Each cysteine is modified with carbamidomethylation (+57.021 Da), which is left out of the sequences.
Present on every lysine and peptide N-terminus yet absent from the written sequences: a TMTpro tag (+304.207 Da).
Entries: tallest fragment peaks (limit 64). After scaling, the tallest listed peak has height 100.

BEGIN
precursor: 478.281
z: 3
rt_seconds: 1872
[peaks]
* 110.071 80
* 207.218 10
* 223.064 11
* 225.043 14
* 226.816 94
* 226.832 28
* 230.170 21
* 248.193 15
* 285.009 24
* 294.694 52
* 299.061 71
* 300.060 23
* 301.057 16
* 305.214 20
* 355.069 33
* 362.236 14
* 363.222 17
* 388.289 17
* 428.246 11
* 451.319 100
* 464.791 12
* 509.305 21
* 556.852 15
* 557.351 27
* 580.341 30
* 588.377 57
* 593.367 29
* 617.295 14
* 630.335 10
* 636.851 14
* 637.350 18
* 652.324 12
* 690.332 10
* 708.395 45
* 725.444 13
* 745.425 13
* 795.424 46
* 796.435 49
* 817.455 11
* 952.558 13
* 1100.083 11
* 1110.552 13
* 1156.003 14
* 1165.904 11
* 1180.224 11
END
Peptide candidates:
* GFAQHHK (0.99)
Mods: only the fixed ones | Calculated mass: 1431.8232 Da | Share of listed intensity explained: 38% | Cleavages seen: 6 of 6 | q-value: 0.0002 | Protein: Uncharacterized protein (Bd2187, Q6ML35) | Residues whose order the peaks leave open: none
Identified fragments: imm(H) (110.071); y_2(2+) (294.694); intact tag (305.214); b_1 (362.236); y_3(2+) (363.222); y_1 (451.319); b_2 (509.305); b_3 (580.341); y_2 (588.377); b_4 (708.395); y_3 (725.444)

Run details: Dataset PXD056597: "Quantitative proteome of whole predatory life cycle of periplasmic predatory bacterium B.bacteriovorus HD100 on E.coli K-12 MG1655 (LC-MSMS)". The biological material was derived from Bdellovibrio bacteriovorus HD100. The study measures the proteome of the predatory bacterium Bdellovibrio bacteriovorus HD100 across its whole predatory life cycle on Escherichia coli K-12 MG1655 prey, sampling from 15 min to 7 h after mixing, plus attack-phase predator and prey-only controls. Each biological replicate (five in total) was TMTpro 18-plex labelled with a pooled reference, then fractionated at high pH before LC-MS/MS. Recorded for this sample: strain: HD100 and K-12 MG1655; material: cell pellet; genotype: wild type; medium: Ca/HEPES buffer. Digestion: trypsin. Acquired on Orbitrap Fusion Lumos.